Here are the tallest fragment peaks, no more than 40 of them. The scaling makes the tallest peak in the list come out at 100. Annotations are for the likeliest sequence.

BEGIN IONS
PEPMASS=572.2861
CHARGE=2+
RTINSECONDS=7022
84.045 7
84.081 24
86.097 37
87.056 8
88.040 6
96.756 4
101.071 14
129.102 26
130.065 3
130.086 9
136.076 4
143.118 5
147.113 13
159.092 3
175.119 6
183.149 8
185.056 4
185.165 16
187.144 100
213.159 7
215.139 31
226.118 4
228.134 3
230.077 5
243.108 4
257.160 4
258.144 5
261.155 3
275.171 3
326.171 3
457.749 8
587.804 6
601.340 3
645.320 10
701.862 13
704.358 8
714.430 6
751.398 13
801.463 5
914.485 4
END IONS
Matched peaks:
* 86.097 = immonium L/I
* 129.102 = y1-H2O
* 84.081 = immonium K-NH3
* 101.071 = immonium Q
* 147.113 = y1
* 130.086 = y1-NH3
* 457.749 = y8++
* 704.358 = y6
* 87.056 = immonium N
* 84.045 = immonium Q-NH3
* 88.040 = a1
* 230.077 = b2
* 914.485 = y8
* 261.155 = y2
* 326.171 = int PLD
Sequence: DNPLDSQLNK
Match confidence: 90%
Lower-ranked matches: n/a
PTMs: none
Molecular formula: C47H78N14O19
Precursor error: +0.8 ppm
Backbone bonds with an ion: 4 of 9
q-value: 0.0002
Source protein: Coatomer subunit beta (TRIADDRAFT_22765, B3RRM9)
Stretches of unproven order: D1-N2, P3-L4, D5-L8

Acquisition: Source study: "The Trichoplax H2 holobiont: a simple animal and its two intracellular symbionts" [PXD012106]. organism=Trichoplax sp. H2. Recorded for this sample: material: whole animals. Protein digestion was performed with trypsin. Setup: Q Exactive, HCD.